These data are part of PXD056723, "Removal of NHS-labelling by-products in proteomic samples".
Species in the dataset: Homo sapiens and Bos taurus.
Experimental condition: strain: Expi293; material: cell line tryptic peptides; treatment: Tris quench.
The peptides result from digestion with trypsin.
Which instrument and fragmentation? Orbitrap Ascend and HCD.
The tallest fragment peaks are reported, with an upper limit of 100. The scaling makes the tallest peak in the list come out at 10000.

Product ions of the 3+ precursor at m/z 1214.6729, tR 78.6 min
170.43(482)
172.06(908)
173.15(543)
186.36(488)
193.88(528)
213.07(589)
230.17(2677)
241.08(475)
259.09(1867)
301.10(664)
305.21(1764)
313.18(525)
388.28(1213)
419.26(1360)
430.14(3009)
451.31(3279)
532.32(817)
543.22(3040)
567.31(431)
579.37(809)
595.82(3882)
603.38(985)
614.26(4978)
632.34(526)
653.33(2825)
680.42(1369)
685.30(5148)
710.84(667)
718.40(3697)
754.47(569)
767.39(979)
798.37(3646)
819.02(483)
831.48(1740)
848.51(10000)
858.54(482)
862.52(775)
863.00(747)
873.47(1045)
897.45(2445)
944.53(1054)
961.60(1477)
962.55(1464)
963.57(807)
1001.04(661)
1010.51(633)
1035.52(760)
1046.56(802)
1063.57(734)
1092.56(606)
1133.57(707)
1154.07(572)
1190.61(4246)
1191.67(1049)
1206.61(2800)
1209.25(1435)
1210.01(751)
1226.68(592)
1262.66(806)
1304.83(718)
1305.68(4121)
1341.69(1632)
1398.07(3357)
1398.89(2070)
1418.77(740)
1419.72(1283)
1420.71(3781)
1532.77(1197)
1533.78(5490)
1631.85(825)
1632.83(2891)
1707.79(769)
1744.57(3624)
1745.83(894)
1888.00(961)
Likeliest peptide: [+304.2071]-NIADLMTQAGVEELESENK[+304.2071]IPATQK[+304.2071] (probable, 90%)
PTMs: a TMTpro tag on the N-terminus, a TMTpro tag on K19 and a TMTpro tag on K25
Formula: C139[13C]21H268N34[15N]6O52S
Monoisotopic mass: 3640.9804 Da
Cleavages seen: 14 of 24
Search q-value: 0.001
From protein: Heat shock factor-binding protein 1 (HSBP1, O75506)
Position in protein: 51-75
Order not fixed by the main ion series: I2-A3, M6-T7, Q8-A9, G10-V11, E12-E15, S16-E17, N18-K19, P21-A22
Fragment annotation: y5 at 848.51 | b4 at 718.40 | y1 at 451.31 | whole tag at 305.21 | b5 at 831.48 | y6 at 961.60 | y3 at 680.42 | b1 at 419.26 | b6-H2O at 944.53 | b3 at 603.38 | y2 at 579.37 | b9 at 1262.66 | b7-NH3 at 1046.56 | y10^2 at 862.52 | b11 at 1418.77 | b7 at 1063.57 | y8^2 at 754.47